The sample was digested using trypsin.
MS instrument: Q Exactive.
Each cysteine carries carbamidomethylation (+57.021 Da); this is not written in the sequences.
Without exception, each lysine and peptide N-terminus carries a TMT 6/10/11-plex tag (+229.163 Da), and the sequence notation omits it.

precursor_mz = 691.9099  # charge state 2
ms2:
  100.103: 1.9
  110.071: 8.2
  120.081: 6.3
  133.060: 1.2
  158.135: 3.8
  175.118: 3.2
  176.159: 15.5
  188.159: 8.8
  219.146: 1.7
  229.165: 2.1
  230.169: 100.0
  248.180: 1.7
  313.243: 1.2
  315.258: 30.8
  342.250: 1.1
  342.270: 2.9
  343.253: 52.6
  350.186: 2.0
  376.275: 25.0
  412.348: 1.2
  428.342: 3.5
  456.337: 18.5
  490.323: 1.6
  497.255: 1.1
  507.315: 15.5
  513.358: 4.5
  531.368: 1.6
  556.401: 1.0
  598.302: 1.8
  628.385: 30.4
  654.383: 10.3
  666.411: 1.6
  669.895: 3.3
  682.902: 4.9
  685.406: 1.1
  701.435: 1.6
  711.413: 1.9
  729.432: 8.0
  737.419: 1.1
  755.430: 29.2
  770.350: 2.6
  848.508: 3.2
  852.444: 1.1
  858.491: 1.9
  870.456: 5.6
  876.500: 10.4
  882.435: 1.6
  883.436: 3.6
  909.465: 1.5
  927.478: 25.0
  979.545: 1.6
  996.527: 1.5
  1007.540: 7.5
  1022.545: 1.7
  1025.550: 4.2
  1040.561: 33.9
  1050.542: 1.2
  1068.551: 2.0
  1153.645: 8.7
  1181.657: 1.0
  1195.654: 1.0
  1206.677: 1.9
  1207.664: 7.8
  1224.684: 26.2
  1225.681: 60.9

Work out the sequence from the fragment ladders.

Precursor m/z = 691.9099, charge = 2+, neutral mass = 1381.805 Da.

Take water plus a proton (19.018) as the start and read the y series from the C-terminus:
y1 376.275: +357.257 = K(+229.16)
y2 507.315: +131.040 = M
y3 654.383: +147.068 = F
y4 755.430: +101.047 = T
y5 870.456: +115.026 = D
y6 927.478: +57.022 = G
y7 1040.561: +113.083 = L/I
How far from the last y ion to MH+? 342.25 = L/I with the terminal +229.16

b series (read from the N-terminus; start 1.007, a proton):
b1 343.253: +342.246 = L/I with the terminal +229.16
b2 456.337: +113.084 = L/I
b3 513.358: +57.021 = G
b4 628.385: +115.027 = D
b5 729.432: +101.047 = T
b6 876.500: +147.068 = F
b7 1007.540: +131.040 = M
MH+ - H2O - last b ion: 357.26 = K(+229.16)

The matching peptide is IIGDTFMK; 1381.805 Da is its calculated mass. These steps cannot tell L from I.

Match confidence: near certain, 99%
Peak identities:
120.081 immonium F
230.169 whole tag
315.258 a(1)
343.253 b(1)
376.275 y(1)
428.342 a(2)
456.337 b(2)
507.315 y(2)
513.358 b(3)
628.385 b(4)
654.383 y(3)
682.902 precursor-H2O^2
701.435 a(5)
729.432 b(5)
737.419 y(4)-H2O
755.430 y(4)
848.508 a(6)
852.444 y(5)-H2O
858.491 b(6)-H2O
870.456 y(5)
876.500 b(6)
909.465 y(6)-H2O
927.478 y(6)
979.545 a(7)
1007.540 b(7)
1022.545 y(7)-H2O
1040.561 y(7)